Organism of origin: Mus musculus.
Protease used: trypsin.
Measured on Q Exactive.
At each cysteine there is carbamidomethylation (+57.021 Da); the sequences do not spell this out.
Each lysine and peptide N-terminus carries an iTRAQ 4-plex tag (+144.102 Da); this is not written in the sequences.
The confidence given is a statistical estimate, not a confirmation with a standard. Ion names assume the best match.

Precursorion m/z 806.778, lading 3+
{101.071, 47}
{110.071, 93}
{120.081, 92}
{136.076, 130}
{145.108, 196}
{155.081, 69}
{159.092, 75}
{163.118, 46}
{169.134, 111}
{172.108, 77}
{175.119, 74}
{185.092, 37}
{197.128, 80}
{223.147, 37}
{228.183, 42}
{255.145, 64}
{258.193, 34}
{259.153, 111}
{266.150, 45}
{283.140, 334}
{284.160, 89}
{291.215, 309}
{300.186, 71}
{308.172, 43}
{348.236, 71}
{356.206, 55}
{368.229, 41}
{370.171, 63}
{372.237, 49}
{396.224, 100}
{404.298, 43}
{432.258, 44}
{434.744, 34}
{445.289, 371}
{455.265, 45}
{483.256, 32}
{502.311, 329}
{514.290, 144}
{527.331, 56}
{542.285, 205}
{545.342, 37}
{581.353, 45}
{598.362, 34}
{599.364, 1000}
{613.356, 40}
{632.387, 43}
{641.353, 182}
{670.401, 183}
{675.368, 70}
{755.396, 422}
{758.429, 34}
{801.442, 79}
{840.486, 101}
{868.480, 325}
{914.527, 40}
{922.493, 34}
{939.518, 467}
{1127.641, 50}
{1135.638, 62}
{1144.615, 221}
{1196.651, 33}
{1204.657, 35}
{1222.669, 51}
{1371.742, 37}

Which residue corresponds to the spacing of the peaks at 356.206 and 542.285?
The peaks are 186.079 apart, matching tryptophan (W) with residue mass 186.079.

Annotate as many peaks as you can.
599.36: y5
939.52: b8
755.40: b6
445.29: y3
283.14: int. PGQ
502.31: y4
868.48: b7
291.22: y1
542.29: b4
145.11: cleaved tag
670.40: y6
641.35: b5
514.29: a4
169.13: int. PV-CO
840.49: a7
396.22: int. NLAP
284.16: int. PVS
197.13: int. PV
801.44: y7
159.09: imm W
348.24: y2
300.19: y5++
155.08: int. PG
370.17: int. SPGQ
1135.64: b10
356.21: b3
1222.67: b11
101.07: imm Q
266.15: int. PVS-H2O
613.36: a5
914.53: y8
223.15: y3++
185.09: int. SP
1204.66: b11-H2O
922.49: b8-NH3
1196.65: y11

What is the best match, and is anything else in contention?
GPGWVNLAPVSPGQLMAPGPGK
Conf.: confident